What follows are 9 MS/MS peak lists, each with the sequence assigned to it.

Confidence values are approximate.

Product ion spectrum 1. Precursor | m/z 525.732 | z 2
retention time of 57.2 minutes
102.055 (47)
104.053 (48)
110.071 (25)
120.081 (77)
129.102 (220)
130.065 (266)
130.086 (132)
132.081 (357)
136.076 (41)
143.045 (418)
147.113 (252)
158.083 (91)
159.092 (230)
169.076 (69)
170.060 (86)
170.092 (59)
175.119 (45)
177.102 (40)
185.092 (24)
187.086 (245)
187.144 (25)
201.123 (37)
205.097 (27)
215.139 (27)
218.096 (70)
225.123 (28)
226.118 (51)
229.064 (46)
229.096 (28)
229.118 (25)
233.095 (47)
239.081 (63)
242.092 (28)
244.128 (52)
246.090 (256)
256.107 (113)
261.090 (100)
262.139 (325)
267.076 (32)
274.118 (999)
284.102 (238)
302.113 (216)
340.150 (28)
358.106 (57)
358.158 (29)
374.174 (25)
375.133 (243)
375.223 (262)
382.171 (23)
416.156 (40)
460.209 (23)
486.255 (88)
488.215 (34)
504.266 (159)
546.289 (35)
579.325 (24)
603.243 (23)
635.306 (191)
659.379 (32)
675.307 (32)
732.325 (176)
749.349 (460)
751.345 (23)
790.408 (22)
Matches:
1. DWNMELDK [99%]
Annotated peaks:
102.055 (47) Imm-E
104.053 (48) Imm-M
110.071 (25) unassigned
120.081 (77) unassigned
129.102 (220) y1-18
130.065 (266) unassigned
130.086 (132) y1-17
132.081 (357) unassigned
136.076 (41) unassigned
143.045 (418) unassigned
147.113 (252) y1
158.083 (91) unassigned
159.092 (230) Imm-W
169.076 (69) unassigned
170.060 (86) unassigned
170.092 (59) unassigned
175.119 (45) unassigned
177.102 (40) unassigned
185.092 (24) unassigned
187.086 (245) unassigned
187.144 (25) unassigned
201.123 (37) internal LD-28
205.097 (27) unassigned
215.139 (27) unassigned
218.096 (70) internal NM-28
225.123 (28) unassigned
226.118 (51) unassigned
229.064 (46) unassigned
229.096 (28) unassigned
229.118 (25) internal LD
233.095 (47) internal ME-28
239.081 (63) unassigned
242.092 (28) unassigned
244.128 (52) y2-18
246.090 (256) internal NM
256.107 (113) unassigned
261.090 (100) internal ME
262.139 (325) y2
267.076 (32) unassigned
274.118 (999) a2
284.102 (238) b2-18
302.113 (216) b2
340.150 (28) internal ELD-18
358.106 (57) unassigned
358.158 (29) internal ELD
374.174 (25) internal MEL
375.133 (243) internal NME
375.223 (262) y3
382.171 (23) unassigned
416.156 (40) b3
460.209 (23) unassigned
486.255 (88) y4-18
488.215 (34) internal NMEL
504.266 (159) y4
546.289 (35) unassigned
579.325 (24) unassigned
603.243 (23) unassigned
635.306 (191) y5
659.379 (32) unassigned
675.307 (32) unassigned
732.325 (176) y6-17
749.349 (460) y6
751.345 (23) unassigned
790.408 (22) unassigned

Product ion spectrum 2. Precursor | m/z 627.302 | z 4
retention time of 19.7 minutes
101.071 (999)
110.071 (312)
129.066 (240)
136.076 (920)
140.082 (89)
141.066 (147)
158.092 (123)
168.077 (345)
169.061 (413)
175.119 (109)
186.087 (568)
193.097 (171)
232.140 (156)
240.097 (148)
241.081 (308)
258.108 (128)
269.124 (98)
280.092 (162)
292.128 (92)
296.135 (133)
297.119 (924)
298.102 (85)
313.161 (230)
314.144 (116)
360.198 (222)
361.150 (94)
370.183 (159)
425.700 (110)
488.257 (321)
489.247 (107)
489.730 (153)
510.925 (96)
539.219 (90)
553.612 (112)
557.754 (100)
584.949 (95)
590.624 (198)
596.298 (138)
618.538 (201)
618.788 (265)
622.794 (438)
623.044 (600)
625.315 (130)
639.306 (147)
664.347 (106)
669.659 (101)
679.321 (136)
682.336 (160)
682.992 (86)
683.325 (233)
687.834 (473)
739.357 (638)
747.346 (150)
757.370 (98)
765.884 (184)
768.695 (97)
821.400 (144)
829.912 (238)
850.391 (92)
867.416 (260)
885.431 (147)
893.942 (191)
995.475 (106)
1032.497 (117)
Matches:
1. QGQEGGYQQRPPGQQQGGHQQGR [90%]
Annotated peaks:
101.071 (999) a1
110.071 (312) Imm-H
129.066 (240) unassigned
136.076 (920) Imm-Y
140.082 (89) unassigned
141.066 (147) unassigned
158.092 (123) a2
168.077 (345) b2-18
169.061 (413) b2-17
175.119 (109) y1
186.087 (568) b2
193.097 (171) unassigned
232.140 (156) y2
240.097 (148) internal QE-18
241.081 (308) unassigned
258.108 (128) internal QE
269.124 (98) unassigned
280.092 (162) unassigned
292.128 (92) internal YQ
296.135 (133) b3-18
297.119 (924) b3-17
298.102 (85) unassigned
313.161 (230) y5^2
314.144 (116) b3
360.198 (222) y3
361.150 (94) unassigned
370.183 (159) y7^2
425.700 (110) y8-17^2
488.257 (321) y4
489.247 (107) unassigned
489.730 (153) y9-17^2
510.925 (96) y14^3
539.219 (90) b6-18
553.612 (112) y15^3
557.754 (100) b10-18^2
584.949 (95) unassigned
590.624 (198) unassigned
596.298 (138) y16^3
618.538 (201) unassigned
618.788 (265) unassigned
622.794 (438) p-18^4
623.044 (600) p-17^4
625.315 (130) y5
639.306 (147) y12^2
664.347 (106) unassigned
669.659 (101) y18^3
679.321 (136) y13-17^2
682.336 (160) y6
682.992 (86) unassigned
683.325 (233) unassigned
687.834 (473) y13^2
739.357 (638) y7
747.346 (150) b14-18^2
757.370 (98) y14-17^2
765.884 (184) y14^2
768.695 (97) unassigned
821.400 (144) y15-17^2
829.912 (238) y15^2
850.391 (92) y8-17
867.416 (260) y8
885.431 (147) y16-17^2
893.942 (191) y16^2
995.475 (106) y9
1032.497 (117) y19^2

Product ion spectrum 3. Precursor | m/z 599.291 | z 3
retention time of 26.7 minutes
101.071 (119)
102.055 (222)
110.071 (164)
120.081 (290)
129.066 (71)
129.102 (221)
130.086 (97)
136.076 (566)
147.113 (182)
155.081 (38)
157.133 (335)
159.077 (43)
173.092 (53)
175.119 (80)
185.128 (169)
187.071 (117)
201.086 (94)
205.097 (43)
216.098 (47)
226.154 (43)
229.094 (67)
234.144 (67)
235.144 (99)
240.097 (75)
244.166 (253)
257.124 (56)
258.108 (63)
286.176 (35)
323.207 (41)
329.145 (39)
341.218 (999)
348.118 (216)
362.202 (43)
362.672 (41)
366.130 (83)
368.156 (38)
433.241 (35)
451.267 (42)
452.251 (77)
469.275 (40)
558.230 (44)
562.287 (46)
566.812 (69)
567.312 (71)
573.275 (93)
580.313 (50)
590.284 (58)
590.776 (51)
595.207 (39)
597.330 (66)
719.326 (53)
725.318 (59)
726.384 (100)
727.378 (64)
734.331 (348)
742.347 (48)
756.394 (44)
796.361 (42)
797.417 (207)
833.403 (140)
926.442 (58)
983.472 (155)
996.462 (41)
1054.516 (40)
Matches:
1. ALTNNNNAGEAEQQPPK [99%]
Annotated peaks:
101.071 (119) Imm-Q
102.055 (222) Imm-E
110.071 (164) unassigned
120.081 (290) unassigned
129.066 (71) internal AG
129.102 (221) y1-18
130.086 (97) y1-17
136.076 (566) unassigned
147.113 (182) y1
155.081 (38) unassigned
157.133 (335) a2
159.077 (43) internal GE-28
173.092 (53) internal EA-28
175.119 (80) unassigned
185.128 (169) b2
187.071 (117) internal GE
201.086 (94) internal EA
205.097 (43) unassigned
216.098 (47) internal TN
226.154 (43) y2-18
229.094 (67) internal NN
234.144 (67) unassigned
235.144 (99) y4^2
240.097 (75) internal EQ-18
244.166 (253) y2
257.124 (56) internal QQ
258.108 (63) internal EQ
286.176 (35) b3
323.207 (41) y3-18
329.145 (39) internal AEQ
341.218 (999) y3
348.118 (216) unassigned
362.202 (43) unassigned
362.672 (41) unassigned
366.130 (83) unassigned
368.156 (38) unassigned
433.241 (35) unassigned
451.267 (42) y4-18
452.251 (77) y4-17
469.275 (40) y4
558.230 (44) unassigned
562.287 (46) unassigned
566.812 (69) unassigned
567.312 (71) unassigned
573.275 (93) unassigned
580.313 (50) y5-17
590.284 (58) unassigned
590.776 (51) unassigned
595.207 (39) unassigned
597.330 (66) y5
719.326 (53) unassigned
725.318 (59) b7-17
726.384 (100) y6
727.378 (64) unassigned
734.331 (348) unassigned
742.347 (48) b7
756.394 (44) unassigned
796.361 (42) b8-17
797.417 (207) y7
833.403 (140) unassigned
926.442 (58) unassigned
983.472 (155) y9
996.462 (41) unassigned
1054.516 (40) y10

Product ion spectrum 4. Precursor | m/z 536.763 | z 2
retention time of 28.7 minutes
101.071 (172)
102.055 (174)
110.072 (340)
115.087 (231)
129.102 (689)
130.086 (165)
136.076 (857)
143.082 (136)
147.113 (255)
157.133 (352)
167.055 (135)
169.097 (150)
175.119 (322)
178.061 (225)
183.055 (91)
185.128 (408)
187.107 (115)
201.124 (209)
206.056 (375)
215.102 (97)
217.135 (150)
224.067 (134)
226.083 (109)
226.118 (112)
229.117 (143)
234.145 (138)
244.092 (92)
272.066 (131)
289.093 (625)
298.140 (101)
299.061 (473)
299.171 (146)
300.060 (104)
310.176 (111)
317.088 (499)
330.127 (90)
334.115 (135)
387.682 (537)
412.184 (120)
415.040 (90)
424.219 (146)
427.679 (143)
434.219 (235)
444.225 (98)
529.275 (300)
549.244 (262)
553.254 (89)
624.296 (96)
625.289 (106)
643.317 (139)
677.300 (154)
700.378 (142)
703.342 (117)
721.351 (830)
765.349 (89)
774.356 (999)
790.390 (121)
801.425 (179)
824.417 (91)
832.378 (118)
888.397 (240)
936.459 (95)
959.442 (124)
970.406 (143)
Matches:
1. LANPQDMQR [99%]
Annotated peaks:
101.071 (172) Imm-Q
102.055 (174) unassigned
110.072 (340) unassigned
115.087 (231) unassigned
129.102 (689) unassigned
130.086 (165) unassigned
136.076 (857) unassigned
143.082 (136) unassigned
147.113 (255) unassigned
157.133 (352) a2
167.055 (135) unassigned
169.097 (150) unassigned
175.119 (322) y1
178.061 (225) unassigned
183.055 (91) unassigned
185.128 (408) b2
187.107 (115) unassigned
201.124 (209) unassigned
206.056 (375) unassigned
215.102 (97) unassigned
217.135 (150) unassigned
224.067 (134) unassigned
226.083 (109) unassigned
226.118 (112) unassigned
229.117 (143) unassigned
234.145 (138) unassigned
244.092 (92) unassigned
272.066 (131) unassigned
289.093 (625) unassigned
298.140 (101) unassigned
299.061 (473) unassigned
299.171 (146) b3
300.060 (104) unassigned
310.176 (111) unassigned
317.088 (499) unassigned
330.127 (90) unassigned
334.115 (135) unassigned
387.682 (537) y6^2
412.184 (120) unassigned
415.040 (90) unassigned
424.219 (146) unassigned
427.679 (143) unassigned
434.219 (235) y3
444.225 (98) unassigned
529.275 (300) unassigned
549.244 (262) y4
553.254 (89) unassigned
624.296 (96) unassigned
625.289 (106) unassigned
643.317 (139) unassigned
677.300 (154) y5
700.378 (142) unassigned
703.342 (117) unassigned
721.351 (830) unassigned
765.349 (89) unassigned
774.356 (999) y6
790.390 (121) unassigned
801.425 (179) unassigned
824.417 (91) unassigned
832.378 (118) unassigned
888.397 (240) y7
936.459 (95) unassigned
959.442 (124) y8
970.406 (143) unassigned

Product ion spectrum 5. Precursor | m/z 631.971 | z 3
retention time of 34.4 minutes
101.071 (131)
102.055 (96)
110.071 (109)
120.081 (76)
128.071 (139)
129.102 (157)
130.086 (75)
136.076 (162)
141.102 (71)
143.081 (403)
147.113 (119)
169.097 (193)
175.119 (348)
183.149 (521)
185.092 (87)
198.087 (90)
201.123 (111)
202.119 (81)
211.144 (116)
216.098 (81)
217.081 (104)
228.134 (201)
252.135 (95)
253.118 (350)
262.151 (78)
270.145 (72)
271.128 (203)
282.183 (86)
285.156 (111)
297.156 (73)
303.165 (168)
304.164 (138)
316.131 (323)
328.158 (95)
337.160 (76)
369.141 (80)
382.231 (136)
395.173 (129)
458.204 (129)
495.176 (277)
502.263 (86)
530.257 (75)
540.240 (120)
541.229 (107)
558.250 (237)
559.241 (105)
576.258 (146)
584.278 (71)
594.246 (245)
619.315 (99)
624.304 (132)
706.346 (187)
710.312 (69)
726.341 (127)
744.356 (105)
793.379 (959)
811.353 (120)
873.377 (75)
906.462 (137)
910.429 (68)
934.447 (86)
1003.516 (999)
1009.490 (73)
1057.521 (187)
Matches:
1. QSTSATPAM(+15.99)PISSSNVGSR [99%]
Annotated peaks:
101.071 (131) a1
102.055 (96) unassigned
110.071 (109) unassigned
120.081 (76) unassigned
128.071 (139) unassigned
129.102 (157) unassigned
130.086 (75) unassigned
136.076 (162) unassigned
141.102 (71) unassigned
143.081 (403) unassigned
147.113 (119) unassigned
169.097 (193) unassigned
175.119 (348) y1
183.149 (521) unassigned
185.092 (87) unassigned
198.087 (90) b2-18
201.123 (111) unassigned
202.119 (81) unassigned
211.144 (116) unassigned
216.098 (81) b2
217.081 (104) unassigned
228.134 (201) unassigned
252.135 (95) internal ATP-18
253.118 (350) unassigned
262.151 (78) y2
270.145 (72) internal ATP
271.128 (203) unassigned
282.183 (86) unassigned
285.156 (111) unassigned
297.156 (73) unassigned
303.165 (168) unassigned
304.164 (138) unassigned
316.131 (323) internal PAM(+15.99)
328.158 (95) unassigned
337.160 (76) unassigned
369.141 (80) unassigned
382.231 (136) unassigned
395.173 (129) unassigned
458.204 (129) unassigned
495.176 (277) unassigned
502.263 (86) y10^2
530.257 (75) unassigned
540.240 (120) unassigned
541.229 (107) unassigned
558.250 (237) b6-18
559.241 (105) unassigned
576.258 (146) b6
584.278 (71) unassigned
594.246 (245) unassigned
619.315 (99) y6
624.304 (132) unassigned
706.346 (187) y7
710.312 (69) unassigned
726.341 (127) b8-18
744.356 (105) b8
793.379 (959) y8
811.353 (120) unassigned
873.377 (75) b9-18
906.462 (137) y9
910.429 (68) unassigned
934.447 (86) unassigned
1003.516 (999) y10
1009.490 (73) unassigned
1057.521 (187) unassigned

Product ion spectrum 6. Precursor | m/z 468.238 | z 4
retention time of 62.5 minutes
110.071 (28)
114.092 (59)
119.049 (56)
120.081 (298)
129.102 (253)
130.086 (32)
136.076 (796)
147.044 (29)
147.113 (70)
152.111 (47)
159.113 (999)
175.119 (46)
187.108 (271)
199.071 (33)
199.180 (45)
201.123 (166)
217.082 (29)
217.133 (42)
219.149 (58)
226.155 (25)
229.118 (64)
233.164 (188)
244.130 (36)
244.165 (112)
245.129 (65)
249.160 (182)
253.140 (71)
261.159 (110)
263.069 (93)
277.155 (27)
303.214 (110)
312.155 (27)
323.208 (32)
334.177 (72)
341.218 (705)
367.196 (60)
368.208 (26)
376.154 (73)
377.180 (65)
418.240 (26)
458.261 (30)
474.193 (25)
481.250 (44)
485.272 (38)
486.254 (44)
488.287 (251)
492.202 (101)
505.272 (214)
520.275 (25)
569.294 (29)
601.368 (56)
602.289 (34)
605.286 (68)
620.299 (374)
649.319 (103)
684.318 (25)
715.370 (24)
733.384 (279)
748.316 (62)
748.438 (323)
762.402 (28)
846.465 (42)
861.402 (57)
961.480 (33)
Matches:
1. YLKDEIM(+15.99)DIIDSDRK [99%]
Annotated peaks:
110.071 (28) unassigned
114.092 (59) unassigned
119.049 (56) unassigned
120.081 (298) unassigned
129.102 (253) y1-18
130.086 (32) y1-17
136.076 (796) Imm-Y
147.044 (29) unassigned
147.113 (70) y1
152.111 (47) y2^2
159.113 (999) unassigned
175.119 (46) unassigned
187.108 (271) unassigned
199.071 (33) unassigned
199.180 (45) unassigned
201.123 (166) unassigned
217.082 (29) unassigned
217.133 (42) unassigned
219.149 (58) unassigned
226.155 (25) unassigned
229.118 (64) unassigned
233.164 (188) unassigned
244.130 (36) unassigned
244.165 (112) unassigned
245.129 (65) unassigned
249.160 (182) a2
253.140 (71) y4^2
261.159 (110) unassigned
263.069 (93) unassigned
277.155 (27) b2
303.214 (110) y2
312.155 (27) unassigned
323.208 (32) unassigned
334.177 (72) unassigned
341.218 (705) unassigned
367.196 (60) y6^2
368.208 (26) unassigned
376.154 (73) internal IM(+15.99)D
377.180 (65) unassigned
418.240 (26) y3
458.261 (30) unassigned
474.193 (25) internal DSDR
481.250 (44) y8^2
485.272 (38) unassigned
486.254 (44) internal LKDE
488.287 (251) unassigned
492.202 (101) unassigned
505.272 (214) y4
520.275 (25) b4
569.294 (29) unassigned
601.368 (56) unassigned
602.289 (34) y5-18
605.286 (68) unassigned
620.299 (374) y5
649.319 (103) b5
684.318 (25) unassigned
715.370 (24) y6-18
733.384 (279) y6
748.316 (62) unassigned
748.438 (323) unassigned
762.402 (28) b6
846.465 (42) y7
861.402 (57) unassigned
961.480 (33) unassigned

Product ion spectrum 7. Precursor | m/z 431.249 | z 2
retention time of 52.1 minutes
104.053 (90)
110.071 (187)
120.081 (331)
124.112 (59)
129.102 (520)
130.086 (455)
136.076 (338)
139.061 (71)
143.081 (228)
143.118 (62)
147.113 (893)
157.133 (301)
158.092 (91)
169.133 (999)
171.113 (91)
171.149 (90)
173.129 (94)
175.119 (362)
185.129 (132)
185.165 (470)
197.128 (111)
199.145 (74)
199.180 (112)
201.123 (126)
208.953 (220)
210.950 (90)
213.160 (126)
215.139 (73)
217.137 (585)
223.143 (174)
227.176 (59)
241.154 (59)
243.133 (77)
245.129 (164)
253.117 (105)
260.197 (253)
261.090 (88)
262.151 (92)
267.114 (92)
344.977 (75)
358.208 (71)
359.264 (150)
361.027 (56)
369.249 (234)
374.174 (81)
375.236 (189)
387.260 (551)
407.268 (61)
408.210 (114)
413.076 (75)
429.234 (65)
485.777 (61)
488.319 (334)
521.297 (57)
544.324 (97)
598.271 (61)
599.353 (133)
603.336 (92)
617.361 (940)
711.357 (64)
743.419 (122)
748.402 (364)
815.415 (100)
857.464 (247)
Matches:
1. LMEILSR [99%]
Annotated peaks:
104.053 (90) Imm-M
110.071 (187) unassigned
120.081 (331) unassigned
124.112 (59) unassigned
129.102 (520) unassigned
130.086 (455) unassigned
136.076 (338) unassigned
139.061 (71) unassigned
143.081 (228) unassigned
143.118 (62) unassigned
147.113 (893) unassigned
157.133 (301) unassigned
158.092 (91) y1-17
169.133 (999) unassigned
171.113 (91) unassigned
171.149 (90) unassigned
173.129 (94) unassigned
175.119 (362) y1
185.129 (132) unassigned
185.165 (470) unassigned
197.128 (111) unassigned
199.145 (74) unassigned
199.180 (112) unassigned
201.123 (126) unassigned
208.953 (220) unassigned
210.950 (90) unassigned
213.160 (126) unassigned
215.139 (73) unassigned
217.137 (585) a2
223.143 (174) unassigned
227.176 (59) unassigned
241.154 (59) unassigned
243.133 (77) unassigned
245.129 (164) b2
253.117 (105) unassigned
260.197 (253) unassigned
261.090 (88) unassigned
262.151 (92) y2
267.114 (92) unassigned
344.977 (75) unassigned
358.208 (71) y3-17
359.264 (150) unassigned
361.027 (56) unassigned
369.249 (234) unassigned
374.174 (81) b3
375.236 (189) y3
387.260 (551) unassigned
407.268 (61) unassigned
408.210 (114) unassigned
413.076 (75) unassigned
429.234 (65) unassigned
485.777 (61) unassigned
488.319 (334) y4
521.297 (57) unassigned
544.324 (97) unassigned
598.271 (61) unassigned
599.353 (133) y5-18
603.336 (92) unassigned
617.361 (940) y5
711.357 (64) unassigned
743.419 (122) unassigned
748.402 (364) y6
815.415 (100) unassigned
857.464 (247) unassigned

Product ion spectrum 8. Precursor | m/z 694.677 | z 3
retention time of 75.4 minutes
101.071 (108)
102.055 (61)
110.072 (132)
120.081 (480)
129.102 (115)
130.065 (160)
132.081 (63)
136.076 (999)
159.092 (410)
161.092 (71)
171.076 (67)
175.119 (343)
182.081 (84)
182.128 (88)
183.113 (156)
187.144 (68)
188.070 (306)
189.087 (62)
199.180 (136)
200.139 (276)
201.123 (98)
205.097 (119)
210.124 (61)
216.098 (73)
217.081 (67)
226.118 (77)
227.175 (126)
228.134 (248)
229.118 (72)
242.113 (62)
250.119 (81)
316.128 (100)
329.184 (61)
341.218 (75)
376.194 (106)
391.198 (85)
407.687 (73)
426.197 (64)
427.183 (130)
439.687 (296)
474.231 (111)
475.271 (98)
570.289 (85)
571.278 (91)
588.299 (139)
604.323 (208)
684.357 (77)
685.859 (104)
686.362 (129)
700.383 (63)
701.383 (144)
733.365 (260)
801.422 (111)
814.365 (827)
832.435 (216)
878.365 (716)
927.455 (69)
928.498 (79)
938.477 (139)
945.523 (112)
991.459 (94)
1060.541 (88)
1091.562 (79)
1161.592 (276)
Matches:
1. TSATNLIINYLPQDM(+15.99)TDR [90%]
Annotated peaks:
101.071 (108) Imm-Q
102.055 (61) unassigned
110.072 (132) unassigned
120.081 (480) unassigned
129.102 (115) unassigned
130.065 (160) unassigned
132.081 (63) unassigned
136.076 (999) Imm-Y
159.092 (410) unassigned
161.092 (71) a2
171.076 (67) b2-18
175.119 (343) y1
182.081 (84) unassigned
182.128 (88) unassigned
183.113 (156) unassigned
187.144 (68) unassigned
188.070 (306) unassigned
189.087 (62) b2
199.180 (136) unassigned
200.139 (276) unassigned
201.123 (98) unassigned
205.097 (119) unassigned
210.124 (61) unassigned
216.098 (73) unassigned
217.081 (67) unassigned
226.118 (77) unassigned
227.175 (126) unassigned
228.134 (248) unassigned
229.118 (72) unassigned
242.113 (62) b3-18
250.119 (81) unassigned
316.128 (100) unassigned
329.184 (61) internal TNL
341.218 (75) internal NLI
376.194 (106) unassigned
391.198 (85) y3
407.687 (73) y7-64^2
426.197 (64) unassigned
427.183 (130) unassigned
439.687 (296) y7^2
474.231 (111) y4-64
475.271 (98) unassigned
570.289 (85) b6-18
571.278 (91) b6-17
588.299 (139) b6
604.323 (208) unassigned
684.357 (77) b7-17
685.859 (104) unassigned
686.362 (129) unassigned
700.383 (63) unassigned
701.383 (144) b7
733.365 (260) unassigned
801.422 (111) unassigned
814.365 (827) y7-64
832.435 (216) unassigned
878.365 (716) y7
927.455 (69) y8-64
928.498 (79) b9
938.477 (139) y16-18^2
945.523 (112) unassigned
991.459 (94) y8
1060.541 (88) unassigned
1091.562 (79) b10
1161.592 (276) unassigned

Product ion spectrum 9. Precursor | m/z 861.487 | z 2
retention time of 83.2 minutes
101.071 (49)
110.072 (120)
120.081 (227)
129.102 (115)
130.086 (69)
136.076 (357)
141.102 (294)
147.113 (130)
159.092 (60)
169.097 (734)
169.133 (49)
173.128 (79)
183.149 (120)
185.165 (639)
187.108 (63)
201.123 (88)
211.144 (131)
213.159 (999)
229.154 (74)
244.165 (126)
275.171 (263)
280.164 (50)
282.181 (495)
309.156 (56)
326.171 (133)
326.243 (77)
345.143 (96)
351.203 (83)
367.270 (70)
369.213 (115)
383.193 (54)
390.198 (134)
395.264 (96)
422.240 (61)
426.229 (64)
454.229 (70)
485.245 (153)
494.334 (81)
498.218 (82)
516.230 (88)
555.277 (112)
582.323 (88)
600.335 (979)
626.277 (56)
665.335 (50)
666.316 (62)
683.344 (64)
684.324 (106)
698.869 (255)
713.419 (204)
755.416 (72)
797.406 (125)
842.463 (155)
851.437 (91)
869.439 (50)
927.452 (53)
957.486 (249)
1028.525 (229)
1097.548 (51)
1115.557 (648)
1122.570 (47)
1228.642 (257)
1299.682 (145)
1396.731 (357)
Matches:
1. LVLPALSADELPLDGAK [99%]
Annotated peaks:
101.071 (49) unassigned
110.072 (120) unassigned
120.081 (227) unassigned
129.102 (115) y1-18
130.086 (69) y1-17
136.076 (357) unassigned
141.102 (294) internal PA-28
147.113 (130) y1
159.092 (60) unassigned
169.097 (734) internal PA
169.133 (49) unassigned
173.128 (79) unassigned
183.149 (120) internal LP-28
185.165 (639) a2
187.108 (63) unassigned
201.123 (88) y2-17
211.144 (131) internal LP
213.159 (999) b2
229.154 (74) unassigned
244.165 (126) unassigned
275.171 (263) y3
280.164 (50) unassigned
282.181 (495) internal LPA
309.156 (56) unassigned
326.171 (133) internal PLD
326.243 (77) b3
345.143 (96) unassigned
351.203 (83) unassigned
367.270 (70) unassigned
369.213 (115) internal PALS
383.193 (54) internal PLDG
390.198 (134) y4
395.264 (96) internal LPAL
422.240 (61) unassigned
426.229 (64) unassigned
454.229 (70) internal PLDGA
485.245 (153) unassigned
494.334 (81) b5
498.218 (82) unassigned
516.230 (88) unassigned
555.277 (112) internal PALSAD
582.323 (88) y6-18
600.335 (979) y6
626.277 (56) unassigned
665.335 (50) unassigned
666.316 (62) unassigned
683.344 (64) unassigned
684.324 (106) unassigned
698.869 (255) y14^2
713.419 (204) y7
755.416 (72) y15^2
797.406 (125) unassigned
842.463 (155) y8
851.437 (91) unassigned
869.439 (50) unassigned
927.452 (53) unassigned
957.486 (249) y9
1028.525 (229) y10
1097.548 (51) y11-18
1115.557 (648) y11
1122.570 (47) unassigned
1228.642 (257) y12
1299.682 (145) y13
1396.731 (357) y14

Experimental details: Organism(s): Drosophila melanogaster. Proteins were digested with trypsin. The instrument was Q Exactive, and the fragmentation method was HCD.